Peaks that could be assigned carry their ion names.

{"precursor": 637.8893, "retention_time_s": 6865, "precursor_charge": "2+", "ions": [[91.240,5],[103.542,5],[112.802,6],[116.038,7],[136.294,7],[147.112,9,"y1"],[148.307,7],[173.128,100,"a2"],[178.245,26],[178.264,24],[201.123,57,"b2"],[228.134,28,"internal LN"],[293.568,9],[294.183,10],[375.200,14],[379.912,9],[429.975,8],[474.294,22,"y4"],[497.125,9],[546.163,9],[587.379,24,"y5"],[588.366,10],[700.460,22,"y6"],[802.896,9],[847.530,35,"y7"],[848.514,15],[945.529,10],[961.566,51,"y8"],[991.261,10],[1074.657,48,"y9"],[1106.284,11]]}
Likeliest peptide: SILNFLIDVLK (0.99)
Modified residues: none; Explained intensity: 64%; Bonds covered: 7 of 10

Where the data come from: Sample conditions: organism: Saccharomyces cerevisiae. The proteins underwent trypsin digestion. Fragmentation used: HCD.